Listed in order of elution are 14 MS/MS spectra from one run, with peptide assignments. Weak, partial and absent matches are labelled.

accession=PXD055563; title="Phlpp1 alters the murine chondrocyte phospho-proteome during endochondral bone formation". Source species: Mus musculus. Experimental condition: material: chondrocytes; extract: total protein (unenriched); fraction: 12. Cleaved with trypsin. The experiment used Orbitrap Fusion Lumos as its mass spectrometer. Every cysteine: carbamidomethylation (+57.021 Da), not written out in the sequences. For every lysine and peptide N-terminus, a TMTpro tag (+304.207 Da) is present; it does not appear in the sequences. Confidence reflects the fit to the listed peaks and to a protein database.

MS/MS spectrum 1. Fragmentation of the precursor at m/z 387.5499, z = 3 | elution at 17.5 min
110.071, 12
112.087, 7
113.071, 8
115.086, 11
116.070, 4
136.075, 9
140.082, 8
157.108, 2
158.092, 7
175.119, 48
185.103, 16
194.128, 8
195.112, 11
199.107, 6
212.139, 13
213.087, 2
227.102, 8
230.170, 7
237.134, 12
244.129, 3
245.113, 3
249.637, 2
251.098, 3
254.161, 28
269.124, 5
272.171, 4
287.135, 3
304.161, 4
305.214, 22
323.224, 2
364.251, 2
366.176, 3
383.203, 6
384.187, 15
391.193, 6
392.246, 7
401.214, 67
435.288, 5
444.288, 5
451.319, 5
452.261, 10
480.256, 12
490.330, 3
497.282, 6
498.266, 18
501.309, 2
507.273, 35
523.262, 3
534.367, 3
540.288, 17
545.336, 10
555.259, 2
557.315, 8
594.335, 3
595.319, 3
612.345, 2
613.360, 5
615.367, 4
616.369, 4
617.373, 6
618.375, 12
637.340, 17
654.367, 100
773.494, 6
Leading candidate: SDPRPER
Conf.: confident
Cleavages seen: 6 of 6 | Measured neutral mass: 1159.628 Da
Fragment annotation: [(112.087, "imm R-NH3"), (157.108, "y1-H2O+"), (158.092, "y1-NH3+"), (175.119, "y1+"), (199.107, "internal PE-CO"), (213.087, "internal DP"), (227.102, "internal PE"), (254.161, "internal PR"), (287.135, "y2-NH3+"), (304.161, "y2+"), (305.214, "intact tag"), (364.251, "a1+"), (383.203, "y3-H2O+"), (384.187, "y3-NH3+"), (392.246, "b1+"), (401.214, "y3+"), (480.256, "internal PRPE"), (507.273, "b2+"), (540.288, "y4-NH3+"), (557.315, "y4+"), (637.340, "y5-NH3+"), (654.367, "y5+")]

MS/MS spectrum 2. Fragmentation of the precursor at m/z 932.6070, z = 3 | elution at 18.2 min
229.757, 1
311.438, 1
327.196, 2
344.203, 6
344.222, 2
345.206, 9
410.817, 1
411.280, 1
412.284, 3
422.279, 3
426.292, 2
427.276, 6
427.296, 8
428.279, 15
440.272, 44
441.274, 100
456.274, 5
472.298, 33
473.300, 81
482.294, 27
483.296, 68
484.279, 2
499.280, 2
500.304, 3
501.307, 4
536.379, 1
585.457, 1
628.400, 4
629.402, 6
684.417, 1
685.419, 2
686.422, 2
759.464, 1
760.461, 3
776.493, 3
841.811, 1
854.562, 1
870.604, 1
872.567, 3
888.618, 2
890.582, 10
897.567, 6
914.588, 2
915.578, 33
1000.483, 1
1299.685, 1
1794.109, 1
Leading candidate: unknown
Measured neutral mass: 2794.799 Da

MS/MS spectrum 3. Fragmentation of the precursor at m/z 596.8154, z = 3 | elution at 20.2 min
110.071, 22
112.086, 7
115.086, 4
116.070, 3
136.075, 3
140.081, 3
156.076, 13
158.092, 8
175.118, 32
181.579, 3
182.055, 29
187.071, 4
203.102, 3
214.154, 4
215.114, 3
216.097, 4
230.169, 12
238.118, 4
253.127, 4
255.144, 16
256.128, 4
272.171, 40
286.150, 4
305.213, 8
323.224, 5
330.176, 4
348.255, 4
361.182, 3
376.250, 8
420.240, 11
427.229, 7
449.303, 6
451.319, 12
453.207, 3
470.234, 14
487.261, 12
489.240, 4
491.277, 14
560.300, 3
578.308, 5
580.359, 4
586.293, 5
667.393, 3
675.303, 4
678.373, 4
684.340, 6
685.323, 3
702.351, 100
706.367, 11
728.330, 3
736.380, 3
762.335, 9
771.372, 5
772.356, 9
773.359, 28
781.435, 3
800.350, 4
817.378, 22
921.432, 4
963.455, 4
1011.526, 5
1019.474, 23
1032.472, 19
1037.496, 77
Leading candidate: not identified
Measured neutral mass: 1787.424 Da

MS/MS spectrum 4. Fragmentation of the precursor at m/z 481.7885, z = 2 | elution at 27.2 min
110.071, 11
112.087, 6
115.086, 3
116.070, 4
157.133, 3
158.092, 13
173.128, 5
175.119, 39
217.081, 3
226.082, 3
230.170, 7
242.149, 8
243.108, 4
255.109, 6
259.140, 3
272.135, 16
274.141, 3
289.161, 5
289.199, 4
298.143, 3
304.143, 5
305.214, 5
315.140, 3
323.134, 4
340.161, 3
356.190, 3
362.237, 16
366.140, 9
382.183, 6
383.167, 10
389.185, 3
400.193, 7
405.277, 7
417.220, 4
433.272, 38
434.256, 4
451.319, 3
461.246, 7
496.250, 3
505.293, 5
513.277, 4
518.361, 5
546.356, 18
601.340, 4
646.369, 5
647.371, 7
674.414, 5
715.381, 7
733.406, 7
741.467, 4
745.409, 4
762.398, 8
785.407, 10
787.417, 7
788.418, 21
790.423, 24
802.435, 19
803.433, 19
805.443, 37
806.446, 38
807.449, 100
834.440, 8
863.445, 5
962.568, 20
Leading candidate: not identified
Measured neutral mass: 961.562 Da

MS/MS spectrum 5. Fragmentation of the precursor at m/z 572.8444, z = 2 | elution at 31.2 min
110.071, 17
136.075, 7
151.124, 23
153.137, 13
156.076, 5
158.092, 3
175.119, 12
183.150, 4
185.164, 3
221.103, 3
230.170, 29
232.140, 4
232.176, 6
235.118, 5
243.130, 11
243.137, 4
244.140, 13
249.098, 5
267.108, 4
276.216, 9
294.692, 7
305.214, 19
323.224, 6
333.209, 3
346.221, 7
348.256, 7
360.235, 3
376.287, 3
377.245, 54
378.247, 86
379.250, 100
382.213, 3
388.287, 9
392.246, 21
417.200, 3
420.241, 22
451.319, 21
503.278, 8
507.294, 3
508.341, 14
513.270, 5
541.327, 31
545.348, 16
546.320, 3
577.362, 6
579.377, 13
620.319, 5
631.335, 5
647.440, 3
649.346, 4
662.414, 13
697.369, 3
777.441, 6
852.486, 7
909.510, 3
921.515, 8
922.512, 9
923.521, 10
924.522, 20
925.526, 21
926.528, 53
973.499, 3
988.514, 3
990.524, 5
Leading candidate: none found
Measured neutral mass: 1143.674 Da

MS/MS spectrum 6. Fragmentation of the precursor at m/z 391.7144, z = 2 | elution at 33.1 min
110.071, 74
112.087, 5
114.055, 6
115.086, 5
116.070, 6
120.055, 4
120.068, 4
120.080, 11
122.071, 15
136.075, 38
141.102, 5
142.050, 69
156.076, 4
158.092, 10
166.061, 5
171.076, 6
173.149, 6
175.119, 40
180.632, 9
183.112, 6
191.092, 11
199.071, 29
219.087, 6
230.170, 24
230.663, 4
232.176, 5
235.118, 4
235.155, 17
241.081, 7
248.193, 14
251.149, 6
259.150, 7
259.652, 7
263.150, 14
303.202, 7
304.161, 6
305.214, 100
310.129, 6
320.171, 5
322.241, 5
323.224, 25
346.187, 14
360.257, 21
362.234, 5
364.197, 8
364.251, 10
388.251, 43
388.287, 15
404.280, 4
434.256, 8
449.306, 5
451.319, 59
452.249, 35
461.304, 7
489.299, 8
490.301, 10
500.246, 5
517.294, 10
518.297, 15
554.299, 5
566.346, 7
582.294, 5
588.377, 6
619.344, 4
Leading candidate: unknown
Measured neutral mass: 781.414 Da

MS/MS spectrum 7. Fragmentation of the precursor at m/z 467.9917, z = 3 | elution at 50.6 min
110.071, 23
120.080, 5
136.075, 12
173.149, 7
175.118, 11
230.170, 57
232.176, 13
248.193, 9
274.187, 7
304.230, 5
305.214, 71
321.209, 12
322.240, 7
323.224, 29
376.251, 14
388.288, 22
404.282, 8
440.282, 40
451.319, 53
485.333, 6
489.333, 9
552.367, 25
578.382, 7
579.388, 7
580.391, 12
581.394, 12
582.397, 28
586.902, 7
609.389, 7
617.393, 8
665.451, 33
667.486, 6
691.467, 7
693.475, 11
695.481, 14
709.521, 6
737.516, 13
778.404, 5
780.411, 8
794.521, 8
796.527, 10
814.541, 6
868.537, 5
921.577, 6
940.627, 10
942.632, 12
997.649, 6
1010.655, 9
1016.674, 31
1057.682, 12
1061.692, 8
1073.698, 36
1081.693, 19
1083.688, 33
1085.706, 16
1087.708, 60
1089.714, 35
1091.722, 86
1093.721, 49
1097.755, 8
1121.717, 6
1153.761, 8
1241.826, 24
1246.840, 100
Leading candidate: unknown
Measured neutral mass: 1400.953 Da

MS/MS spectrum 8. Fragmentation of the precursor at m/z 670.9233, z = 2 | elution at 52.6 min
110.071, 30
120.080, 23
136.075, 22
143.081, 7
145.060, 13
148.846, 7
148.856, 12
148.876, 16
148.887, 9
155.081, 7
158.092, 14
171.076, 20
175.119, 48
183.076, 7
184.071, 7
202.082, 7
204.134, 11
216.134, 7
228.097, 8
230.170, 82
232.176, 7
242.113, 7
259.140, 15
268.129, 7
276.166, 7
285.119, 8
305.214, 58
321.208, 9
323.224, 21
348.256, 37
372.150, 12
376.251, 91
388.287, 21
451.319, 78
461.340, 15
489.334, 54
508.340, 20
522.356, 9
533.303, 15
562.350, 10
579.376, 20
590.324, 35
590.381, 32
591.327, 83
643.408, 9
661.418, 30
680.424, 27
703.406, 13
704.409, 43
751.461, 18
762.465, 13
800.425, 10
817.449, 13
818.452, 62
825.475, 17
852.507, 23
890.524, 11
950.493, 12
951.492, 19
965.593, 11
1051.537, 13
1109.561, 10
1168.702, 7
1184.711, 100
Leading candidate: no reliable match
Measured neutral mass: 1339.832 Da

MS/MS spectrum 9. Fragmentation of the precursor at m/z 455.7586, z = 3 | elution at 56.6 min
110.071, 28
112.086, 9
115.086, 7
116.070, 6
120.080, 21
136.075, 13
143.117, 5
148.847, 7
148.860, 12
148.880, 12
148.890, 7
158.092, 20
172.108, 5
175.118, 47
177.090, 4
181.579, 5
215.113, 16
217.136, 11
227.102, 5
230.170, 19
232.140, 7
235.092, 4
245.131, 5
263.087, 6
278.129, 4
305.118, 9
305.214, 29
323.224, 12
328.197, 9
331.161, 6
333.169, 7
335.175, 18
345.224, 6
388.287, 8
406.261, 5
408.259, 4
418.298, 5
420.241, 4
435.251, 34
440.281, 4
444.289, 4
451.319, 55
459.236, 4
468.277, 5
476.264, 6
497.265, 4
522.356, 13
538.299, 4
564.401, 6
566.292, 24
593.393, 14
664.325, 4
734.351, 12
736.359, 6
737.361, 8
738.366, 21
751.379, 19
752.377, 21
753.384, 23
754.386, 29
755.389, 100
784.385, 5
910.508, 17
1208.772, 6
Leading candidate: not identified
Measured neutral mass: 1364.254 Da

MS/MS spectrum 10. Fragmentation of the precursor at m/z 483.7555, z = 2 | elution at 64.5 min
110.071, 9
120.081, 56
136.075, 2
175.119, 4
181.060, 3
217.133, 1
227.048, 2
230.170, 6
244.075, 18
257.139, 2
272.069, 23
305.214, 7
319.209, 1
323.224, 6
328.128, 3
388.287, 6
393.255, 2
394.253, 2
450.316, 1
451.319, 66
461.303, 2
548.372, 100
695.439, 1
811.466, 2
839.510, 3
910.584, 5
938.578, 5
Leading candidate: unknown
Measured neutral mass: 965.496 Da

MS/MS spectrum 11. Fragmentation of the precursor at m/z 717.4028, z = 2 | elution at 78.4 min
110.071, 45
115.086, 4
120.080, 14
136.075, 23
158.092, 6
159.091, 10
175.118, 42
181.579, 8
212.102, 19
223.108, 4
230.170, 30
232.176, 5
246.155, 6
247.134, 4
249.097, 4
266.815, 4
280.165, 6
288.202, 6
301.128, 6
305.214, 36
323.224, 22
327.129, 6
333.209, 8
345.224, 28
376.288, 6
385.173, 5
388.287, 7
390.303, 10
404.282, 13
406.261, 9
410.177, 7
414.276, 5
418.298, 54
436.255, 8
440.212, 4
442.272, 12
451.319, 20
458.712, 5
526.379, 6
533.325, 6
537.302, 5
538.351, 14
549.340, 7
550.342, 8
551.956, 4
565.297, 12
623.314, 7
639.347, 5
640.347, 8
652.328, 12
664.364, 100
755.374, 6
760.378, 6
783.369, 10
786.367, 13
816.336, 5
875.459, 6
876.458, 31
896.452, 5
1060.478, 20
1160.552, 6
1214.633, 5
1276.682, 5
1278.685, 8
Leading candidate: MESMLSK
Conf.: leaning
Measured neutral mass: 1432.791 Da
Fragment annotation: [(305.214, "intact tag"), (436.255, "b1+"), (451.319, "y1+"), (537.302, "a2+"), (538.351, "y2+"), (565.297, "b2+"), (652.328, "b3+"), (755.374, "a4+"), (783.369, "b4+"), (896.452, "b5+")]
Probably co-isolated: IMDPNIVGNEHYDVAR/3 at m/z 716.37, with y1+ 175.118, y2+ 246.155, y3+ 345.224, b2+ 549.340, y5+ 623.314, b3+ 664.364, y6+ 760.378, b5+ 875.459, y9+ 1060.478

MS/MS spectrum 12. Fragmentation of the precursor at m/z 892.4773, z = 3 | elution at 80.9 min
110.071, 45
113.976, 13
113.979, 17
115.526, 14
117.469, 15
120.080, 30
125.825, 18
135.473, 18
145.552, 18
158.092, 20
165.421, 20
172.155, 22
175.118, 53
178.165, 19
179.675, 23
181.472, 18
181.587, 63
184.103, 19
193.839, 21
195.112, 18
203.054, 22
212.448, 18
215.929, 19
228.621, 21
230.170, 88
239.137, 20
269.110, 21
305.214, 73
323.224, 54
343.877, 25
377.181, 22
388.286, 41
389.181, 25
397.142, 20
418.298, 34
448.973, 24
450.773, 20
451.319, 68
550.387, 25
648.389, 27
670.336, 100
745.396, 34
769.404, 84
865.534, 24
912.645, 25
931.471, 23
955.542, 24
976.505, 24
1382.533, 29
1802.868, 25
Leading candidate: unassigned
Measured neutral mass: 2674.410 Da

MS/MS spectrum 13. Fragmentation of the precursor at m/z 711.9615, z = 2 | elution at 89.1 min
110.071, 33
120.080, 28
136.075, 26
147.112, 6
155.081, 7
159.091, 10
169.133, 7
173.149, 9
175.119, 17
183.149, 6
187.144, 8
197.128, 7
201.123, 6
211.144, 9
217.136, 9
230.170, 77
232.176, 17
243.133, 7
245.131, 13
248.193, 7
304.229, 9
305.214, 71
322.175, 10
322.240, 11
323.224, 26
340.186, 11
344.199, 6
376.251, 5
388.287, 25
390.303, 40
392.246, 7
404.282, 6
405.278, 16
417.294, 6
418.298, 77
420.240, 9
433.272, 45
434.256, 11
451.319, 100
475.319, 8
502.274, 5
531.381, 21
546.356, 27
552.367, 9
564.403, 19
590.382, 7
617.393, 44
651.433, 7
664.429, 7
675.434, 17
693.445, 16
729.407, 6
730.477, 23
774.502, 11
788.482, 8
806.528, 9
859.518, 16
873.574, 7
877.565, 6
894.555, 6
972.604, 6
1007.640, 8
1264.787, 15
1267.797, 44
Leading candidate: QLAIELK
Conf.: fairly confident
Cleavages seen: 6 of 6 | Measured neutral mass: 1421.908 Da
Fragment annotation: [(305.214, "intact tag"), (405.278, "a1+"), (433.272, "b1+"), (451.319, "y1+"), (546.356, "b2+"), (564.403, "y2+"), (617.393, "b3+"), (675.434, "y3-H2O+"), (693.445, "y3+"), (730.477, "b4+"), (806.528, "y4+"), (859.518, "b5+"), (877.565, "y5+"), (972.604, "b6+")]

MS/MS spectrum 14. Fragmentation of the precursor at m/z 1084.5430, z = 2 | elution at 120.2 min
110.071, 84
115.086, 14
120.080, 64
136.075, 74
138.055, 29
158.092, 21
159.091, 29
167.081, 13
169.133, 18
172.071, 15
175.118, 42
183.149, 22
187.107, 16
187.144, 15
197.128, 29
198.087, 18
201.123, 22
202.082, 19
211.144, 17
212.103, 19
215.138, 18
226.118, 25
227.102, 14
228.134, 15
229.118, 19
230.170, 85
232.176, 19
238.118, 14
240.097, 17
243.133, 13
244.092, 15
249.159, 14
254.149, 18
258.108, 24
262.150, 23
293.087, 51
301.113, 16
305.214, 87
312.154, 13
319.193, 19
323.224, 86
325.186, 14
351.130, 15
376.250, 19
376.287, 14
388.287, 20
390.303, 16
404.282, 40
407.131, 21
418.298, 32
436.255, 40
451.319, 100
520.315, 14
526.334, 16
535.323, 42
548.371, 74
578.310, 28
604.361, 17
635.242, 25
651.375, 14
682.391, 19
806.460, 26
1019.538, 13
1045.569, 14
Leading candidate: not identified
Measured neutral mass: 2167.071 Da